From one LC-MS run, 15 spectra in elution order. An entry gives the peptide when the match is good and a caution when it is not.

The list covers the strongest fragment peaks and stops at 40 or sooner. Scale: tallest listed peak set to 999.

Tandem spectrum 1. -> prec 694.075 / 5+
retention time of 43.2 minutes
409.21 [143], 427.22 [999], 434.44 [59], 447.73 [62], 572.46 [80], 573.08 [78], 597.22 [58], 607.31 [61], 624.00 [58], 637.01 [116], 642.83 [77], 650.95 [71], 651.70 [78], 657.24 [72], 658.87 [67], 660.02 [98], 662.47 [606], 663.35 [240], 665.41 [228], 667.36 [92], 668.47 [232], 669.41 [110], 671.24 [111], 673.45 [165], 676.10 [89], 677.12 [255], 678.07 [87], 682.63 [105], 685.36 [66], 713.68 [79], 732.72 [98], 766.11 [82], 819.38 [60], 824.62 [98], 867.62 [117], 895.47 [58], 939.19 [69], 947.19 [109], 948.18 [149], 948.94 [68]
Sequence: [+57.0215]-HQSQC[+57.0215]KDSDWPFC[+57.0215]SDDDWNHKC[+57.0215]PSGC[+57.0215]R
Probability: 20%
Close rivals: H[+57.0215]QSQC[+57.0215]KDSDWPFC[+57.0215]SDDDWNHKC[+57.0215]PSGC[+57.0215]R (confidence 5%)
The peaks do not settle the modification site.
Annotated peaks for the first candidate:
  665.41 b10 2+
  867.62 y14 2+ or b13 2+
  947.19 y15 2+

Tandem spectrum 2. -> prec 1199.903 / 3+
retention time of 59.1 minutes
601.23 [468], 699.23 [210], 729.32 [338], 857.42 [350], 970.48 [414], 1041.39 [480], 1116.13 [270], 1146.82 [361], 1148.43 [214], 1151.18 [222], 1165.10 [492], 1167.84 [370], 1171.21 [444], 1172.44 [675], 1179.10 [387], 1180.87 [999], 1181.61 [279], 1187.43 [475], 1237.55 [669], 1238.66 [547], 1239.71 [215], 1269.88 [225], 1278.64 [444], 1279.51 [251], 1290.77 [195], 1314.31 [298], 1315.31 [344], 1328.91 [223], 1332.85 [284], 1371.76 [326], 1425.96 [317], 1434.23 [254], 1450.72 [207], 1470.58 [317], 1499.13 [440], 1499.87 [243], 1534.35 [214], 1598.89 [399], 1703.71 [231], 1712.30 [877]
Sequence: RGNNSAVGSN[+0.9840]ADLTIEEDEEEEPVALQQAQQVR
Probability: 70%
Annotated peaks:
  601.23 y5
  699.23 b7
  729.32 y6
  857.42 y7
  970.48 y8
  1041.39 y9
  1171.21 y20 2+
  1180.87 b22 2+
  1237.55 y11
  1238.66 y11 isotope
  1269.88 b24-H2O 2+
  1314.31 b25 2+
  1499.13 b28 2+
  1499.87 y27 2+
  1598.89 b30 2+
  1703.71 b32-NH3 2+ or b32-H2O 2+
  1712.30 b32 2+

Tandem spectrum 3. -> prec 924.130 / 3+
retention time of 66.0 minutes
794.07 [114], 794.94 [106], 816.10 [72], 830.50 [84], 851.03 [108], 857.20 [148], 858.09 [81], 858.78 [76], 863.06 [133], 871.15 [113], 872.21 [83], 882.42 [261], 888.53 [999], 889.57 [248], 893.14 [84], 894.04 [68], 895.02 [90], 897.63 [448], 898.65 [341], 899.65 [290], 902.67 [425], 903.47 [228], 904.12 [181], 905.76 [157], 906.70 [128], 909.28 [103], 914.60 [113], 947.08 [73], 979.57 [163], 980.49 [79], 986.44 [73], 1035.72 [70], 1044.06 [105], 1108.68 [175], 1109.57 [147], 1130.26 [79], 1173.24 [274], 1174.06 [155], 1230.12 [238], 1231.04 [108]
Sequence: IAQLEEELEEEQGNTE[+57.0215]LINDRLK
Probability: 10%
Close rivals: IAQLEEELEEE[+57.0215]QGNTELINDRLK (confidence 10%); IAQLEEELEEEQGNTELIND[+57.0215]RLK (confidence 10%)
The peaks do not settle the modification site.
Annotated peaks for the first candidate:
  794.07 y13 2+
  858.78 y14 2+
  979.57 y16 2+
  1044.06 y17 2+
  1108.68 y18 2+
  1173.24 y19 2+

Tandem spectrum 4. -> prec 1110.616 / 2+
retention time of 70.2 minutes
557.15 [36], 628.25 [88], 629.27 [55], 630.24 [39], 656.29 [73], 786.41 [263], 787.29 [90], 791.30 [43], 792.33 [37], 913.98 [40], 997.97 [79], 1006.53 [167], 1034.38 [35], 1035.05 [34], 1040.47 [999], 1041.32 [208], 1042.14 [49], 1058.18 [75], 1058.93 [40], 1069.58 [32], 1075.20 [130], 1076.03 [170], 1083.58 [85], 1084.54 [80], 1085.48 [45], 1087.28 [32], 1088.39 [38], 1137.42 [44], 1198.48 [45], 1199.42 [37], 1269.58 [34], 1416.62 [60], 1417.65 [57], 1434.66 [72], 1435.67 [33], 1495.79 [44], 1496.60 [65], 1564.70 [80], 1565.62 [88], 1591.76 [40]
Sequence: [+57.0215]-TLLGDVPVVADPTVPNVTVTR
Probability: 40%
Annotated peaks:
  628.25 a6
  656.29 b6
  786.41 y7
  787.29 y7 isotope
  1083.58 y10
  1137.42 b11
  1198.48 y11
  1199.42 y11 isotope
  1269.58 y12
  1416.62 b14-H2O
  1417.65 b14-H2O isotope
  1434.66 b14
  1435.67 b14 isotope
  1564.70 y15
  1565.62 y15 isotope

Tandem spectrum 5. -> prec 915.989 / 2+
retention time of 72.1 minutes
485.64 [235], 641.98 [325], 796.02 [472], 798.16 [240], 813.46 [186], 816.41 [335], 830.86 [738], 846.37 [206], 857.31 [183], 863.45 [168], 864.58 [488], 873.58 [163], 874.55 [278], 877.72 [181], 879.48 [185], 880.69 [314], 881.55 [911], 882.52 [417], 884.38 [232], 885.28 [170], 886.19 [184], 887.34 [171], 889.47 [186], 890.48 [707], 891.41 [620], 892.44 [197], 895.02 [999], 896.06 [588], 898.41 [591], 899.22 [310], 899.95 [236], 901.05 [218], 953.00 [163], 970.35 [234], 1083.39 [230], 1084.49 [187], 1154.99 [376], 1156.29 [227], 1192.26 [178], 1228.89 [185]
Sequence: no reliable match

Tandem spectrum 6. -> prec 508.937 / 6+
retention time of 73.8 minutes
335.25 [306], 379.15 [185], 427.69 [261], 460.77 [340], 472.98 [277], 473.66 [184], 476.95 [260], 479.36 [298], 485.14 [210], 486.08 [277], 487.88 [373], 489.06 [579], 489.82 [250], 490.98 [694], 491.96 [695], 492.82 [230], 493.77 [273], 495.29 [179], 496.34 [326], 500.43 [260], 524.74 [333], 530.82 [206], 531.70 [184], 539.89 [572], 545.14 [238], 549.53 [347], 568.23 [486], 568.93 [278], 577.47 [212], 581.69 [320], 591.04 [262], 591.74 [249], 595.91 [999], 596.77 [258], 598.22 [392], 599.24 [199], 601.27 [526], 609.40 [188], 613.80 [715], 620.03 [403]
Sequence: [+57.0215]-KVADALANAAGHLDDLPGALSALSDLHAHK
Probability: 10%
Close rivals: KVADALANAAGH[+57.0215]LDDLPGALSALSDLHAHK (confidence 10%); KVADALANAAGHLDDLPGALSALSDLH[+57.0215]AHK (confidence 5%); KVADALANAAGHLDDLPGALSALSDLHAH[+57.0215]K (confidence 5%)
The peaks do not settle the modification site.
Annotated peaks for the first candidate: nothing assigned

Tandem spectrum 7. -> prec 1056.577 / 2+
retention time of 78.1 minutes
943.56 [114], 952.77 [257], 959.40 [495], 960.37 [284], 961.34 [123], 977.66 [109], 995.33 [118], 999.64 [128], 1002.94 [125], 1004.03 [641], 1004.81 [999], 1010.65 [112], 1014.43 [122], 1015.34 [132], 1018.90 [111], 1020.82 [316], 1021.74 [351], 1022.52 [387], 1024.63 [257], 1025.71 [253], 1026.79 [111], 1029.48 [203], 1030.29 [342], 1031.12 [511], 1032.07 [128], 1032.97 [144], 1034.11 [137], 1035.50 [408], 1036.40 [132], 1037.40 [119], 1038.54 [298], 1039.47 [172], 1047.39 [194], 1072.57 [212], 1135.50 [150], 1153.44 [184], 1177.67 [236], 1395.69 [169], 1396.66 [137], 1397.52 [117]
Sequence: LTATAGDSPLLIGADN[+0.9840]VLELK
Probability: 60%
Annotated peaks:
  959.40 y9
  960.37 y9 isotope
  1022.52 b11-H2O
  1047.39 parent-H2O 2+
  1072.57 y10
  1135.50 b12-H2O
  1395.69 y13

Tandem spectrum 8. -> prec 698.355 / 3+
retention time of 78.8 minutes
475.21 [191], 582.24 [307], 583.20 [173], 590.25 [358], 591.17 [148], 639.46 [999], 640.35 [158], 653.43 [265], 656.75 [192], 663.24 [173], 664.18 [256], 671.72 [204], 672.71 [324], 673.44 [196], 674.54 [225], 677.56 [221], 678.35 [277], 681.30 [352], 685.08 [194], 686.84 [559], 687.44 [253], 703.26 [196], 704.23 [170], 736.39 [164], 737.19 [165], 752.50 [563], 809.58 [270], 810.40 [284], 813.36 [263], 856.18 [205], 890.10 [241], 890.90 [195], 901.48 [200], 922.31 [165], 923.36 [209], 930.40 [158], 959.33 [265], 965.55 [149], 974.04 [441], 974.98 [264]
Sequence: [+57.0215]-SYRDDIDLQNLIDSLQK
Probability: 70%
Annotated peaks:
  475.21 y4
  582.24 b9 2+
  590.25 y5
  591.17 y5 isotope
  639.46 b10 2+
  686.84 b11-H2O 2+
  703.26 y6
  752.50 b12 2+
  922.31 b7
  930.40 y8
  974.04 b16 2+

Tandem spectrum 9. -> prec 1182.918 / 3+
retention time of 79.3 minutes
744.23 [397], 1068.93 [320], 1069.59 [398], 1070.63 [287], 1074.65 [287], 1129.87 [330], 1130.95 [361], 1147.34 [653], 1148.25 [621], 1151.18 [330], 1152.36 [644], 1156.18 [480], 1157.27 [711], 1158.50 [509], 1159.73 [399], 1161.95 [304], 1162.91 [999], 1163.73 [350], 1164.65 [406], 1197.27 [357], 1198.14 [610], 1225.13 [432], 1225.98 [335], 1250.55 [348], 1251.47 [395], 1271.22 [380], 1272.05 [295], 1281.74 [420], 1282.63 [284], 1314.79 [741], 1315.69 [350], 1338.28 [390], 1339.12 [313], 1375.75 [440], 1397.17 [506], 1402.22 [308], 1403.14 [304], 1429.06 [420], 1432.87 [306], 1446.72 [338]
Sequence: [+57.0215]-VLHPPPDQENVQYADLDFEAILLQPSNSPDK
Probability: 35%
Annotated peaks:
  744.23 y7
  1068.93 y19 2+ or b18 2+
  1225.13 b21 2+
  1281.74 b22 2+
  1338.28 b23 2+
  1402.22 b24 2+

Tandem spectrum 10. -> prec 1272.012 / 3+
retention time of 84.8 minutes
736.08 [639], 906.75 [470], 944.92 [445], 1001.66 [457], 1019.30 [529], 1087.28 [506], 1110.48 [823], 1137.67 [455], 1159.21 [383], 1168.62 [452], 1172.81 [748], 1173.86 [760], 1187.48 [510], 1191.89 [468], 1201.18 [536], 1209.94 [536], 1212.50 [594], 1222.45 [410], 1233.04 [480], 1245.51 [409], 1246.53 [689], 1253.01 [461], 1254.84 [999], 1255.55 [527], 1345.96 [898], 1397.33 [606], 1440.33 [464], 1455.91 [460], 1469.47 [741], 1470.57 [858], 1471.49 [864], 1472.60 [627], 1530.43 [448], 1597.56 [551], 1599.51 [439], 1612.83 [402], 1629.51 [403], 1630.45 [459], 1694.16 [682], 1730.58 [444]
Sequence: LLIHIPGQSQPSDLLYILDVQPQGGLLC[+57.0215]STQPSPK as its M+1 isotope
Probability: 55%
Close rivals: LLIHIPGQSQPSDLLYILDVQPQ[+0.9840]GGLLC[+57.0215]STQPSPK (confidence 5%)
A deamidated peptide is hard to tell from a heavier isotope of the unmodified one.
Annotated peaks for the first candidate:
  906.75 y17 2+
  944.92 b17 2+
  1001.66 b18 2+
  1019.30 y19 2+
  1087.28 b10
  1172.81 b21 2+
  1187.48 y11
  1469.47 y14
  1471.49 y27 2+
  1597.56 y15
  1629.51 b30 2+

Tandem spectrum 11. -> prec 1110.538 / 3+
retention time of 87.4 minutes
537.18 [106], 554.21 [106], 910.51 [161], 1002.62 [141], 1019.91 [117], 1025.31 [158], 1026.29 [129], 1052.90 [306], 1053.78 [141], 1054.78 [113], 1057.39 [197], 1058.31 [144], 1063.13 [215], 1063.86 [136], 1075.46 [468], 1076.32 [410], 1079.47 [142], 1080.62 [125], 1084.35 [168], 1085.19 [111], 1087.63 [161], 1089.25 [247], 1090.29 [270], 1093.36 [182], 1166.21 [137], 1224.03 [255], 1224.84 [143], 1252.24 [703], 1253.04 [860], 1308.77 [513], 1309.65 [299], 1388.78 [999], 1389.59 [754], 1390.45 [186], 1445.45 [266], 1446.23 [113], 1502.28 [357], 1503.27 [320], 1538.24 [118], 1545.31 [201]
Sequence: AAIANLC[+57.0215]IGDLITAIDGEDTSSMTH[+57.0215]LEAQNK
Probability: 10%
Close rivals: AAIANLC[+57.0215]IGDLITAIDGEDTSSM[+57.0215]THLEAQNK (confidence 5%); AAIANLC[+57.0215]IGDLITAID[+57.0215]GEDTSSMTHLEAQNK (confidence 5%); AAIANLC[+57.0215]IGDLITAIDGED[+57.0215]TSSMTHLEAQNK (confidence 5%)
The peaks do not settle the modification site.
Annotated peaks for the first candidate:
  554.21 b6
  910.51 y16 2+
  1002.62 y18 2+
  1052.90 y19 2+
  1166.21 y21 2+
  1224.03 y22 2+
  1252.24 y23 2+
  1308.77 y24 2+
  1388.78 y25 2+
  1445.45 y26 2+
  1502.28 y27 2+

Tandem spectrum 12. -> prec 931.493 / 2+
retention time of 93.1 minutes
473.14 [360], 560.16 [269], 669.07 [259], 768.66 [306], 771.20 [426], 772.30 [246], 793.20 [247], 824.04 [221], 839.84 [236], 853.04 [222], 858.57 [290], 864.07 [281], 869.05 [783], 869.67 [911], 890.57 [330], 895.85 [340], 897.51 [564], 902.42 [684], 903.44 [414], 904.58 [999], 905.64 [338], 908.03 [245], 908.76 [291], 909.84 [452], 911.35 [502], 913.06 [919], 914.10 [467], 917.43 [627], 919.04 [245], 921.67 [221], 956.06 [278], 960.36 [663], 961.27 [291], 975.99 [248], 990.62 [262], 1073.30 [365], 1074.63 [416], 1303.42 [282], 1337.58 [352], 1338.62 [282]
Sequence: [+57.0215]-FALITWIGEDVSGLQR
Probability: 35%
Annotated peaks:
  473.14 y4
  560.16 y5
  771.20 b6-H2O
  772.30 b6-H2O isotope
  902.42 b7
  960.36 y9
  961.27 y9 isotope
  1073.30 y10

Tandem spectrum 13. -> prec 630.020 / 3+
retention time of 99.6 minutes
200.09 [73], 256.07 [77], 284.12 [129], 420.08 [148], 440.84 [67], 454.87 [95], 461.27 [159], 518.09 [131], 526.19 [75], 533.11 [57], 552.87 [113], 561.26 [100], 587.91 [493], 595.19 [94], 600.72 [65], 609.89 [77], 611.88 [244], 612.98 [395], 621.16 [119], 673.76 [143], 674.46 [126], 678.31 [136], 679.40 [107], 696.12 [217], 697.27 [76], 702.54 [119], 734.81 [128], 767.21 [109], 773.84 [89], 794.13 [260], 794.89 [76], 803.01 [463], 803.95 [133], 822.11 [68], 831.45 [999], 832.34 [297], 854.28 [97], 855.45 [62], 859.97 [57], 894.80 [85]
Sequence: [+57.0215]-LLPVLQEALSAYLDSAK
Probability: 30%
Close rivals: LLPVLQE[+57.0215]ALSAYLDSAK (confidence 5%)
The peaks do not settle the modification site.
Annotated peaks for the first candidate:
  200.09 y2-H2O
  256.07 a2
  284.12 b2
  420.08 y4
  461.27 b8 2+
  518.09 b9 2+
  533.11 y5
  561.26 b10 2+
  587.91 b11-H2O 2+
  678.31 b12 2+ or y6-H2O
  734.81 b13 2+
  767.21 y7
  803.01 y15 2+
  854.28 y8
  855.45 y8 isotope

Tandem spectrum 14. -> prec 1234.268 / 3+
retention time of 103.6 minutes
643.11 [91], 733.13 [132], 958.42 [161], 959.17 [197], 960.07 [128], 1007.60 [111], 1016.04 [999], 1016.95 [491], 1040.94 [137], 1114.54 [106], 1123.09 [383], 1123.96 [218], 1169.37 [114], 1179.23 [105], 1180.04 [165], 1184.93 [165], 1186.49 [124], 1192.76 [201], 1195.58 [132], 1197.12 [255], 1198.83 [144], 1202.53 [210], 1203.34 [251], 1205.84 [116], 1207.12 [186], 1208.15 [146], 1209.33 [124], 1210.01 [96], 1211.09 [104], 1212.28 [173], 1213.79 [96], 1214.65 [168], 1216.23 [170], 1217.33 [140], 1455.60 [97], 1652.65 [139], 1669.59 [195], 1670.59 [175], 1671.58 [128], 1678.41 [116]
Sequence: TLPYLVSNVIELLDVDPNDQEEDGANIDLDSQR as its M+1 isotope
Probability: 60%
Annotated peaks:
  733.13 y6
  958.42 y17 2+
  1016.04 y18 2+
  1123.09 y20 2+
  1179.23 y21 2+
  1184.93 b21 2+
  1203.34 y11
  1455.60 b13
  1652.65 b15-NH3
  1669.59 b15
  1670.59 b15 isotope

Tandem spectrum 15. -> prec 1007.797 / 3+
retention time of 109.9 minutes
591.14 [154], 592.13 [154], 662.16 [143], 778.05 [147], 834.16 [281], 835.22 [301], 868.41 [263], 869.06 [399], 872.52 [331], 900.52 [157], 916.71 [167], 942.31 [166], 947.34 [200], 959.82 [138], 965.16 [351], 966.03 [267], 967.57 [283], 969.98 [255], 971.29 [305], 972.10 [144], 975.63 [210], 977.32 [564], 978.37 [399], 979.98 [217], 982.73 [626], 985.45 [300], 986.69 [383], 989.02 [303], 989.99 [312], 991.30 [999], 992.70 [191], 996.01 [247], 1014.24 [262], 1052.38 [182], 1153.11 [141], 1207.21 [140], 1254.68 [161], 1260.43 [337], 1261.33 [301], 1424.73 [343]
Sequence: [+57.0215]-YDQATDTILTVTENIFSSMGDAGEMVR
Probability: 30%
Annotated peaks:
  591.14 y5
  662.16 y6
  834.16 y8
  868.41 b15 2+
  872.52 y16 2+
  942.31 b16 2+
  947.34 b8-H2O or y9-H2O
  965.16 y9 or b8
  985.45 b17 2+
  1052.38 y10
  1260.43 b11-H2O
  1261.33 b11-H2O isotope

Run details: Proteolytic enzyme: trypsin. Ion dissociation was performed by CID. The fragment scans are low resolution (about ±0.5 m/z).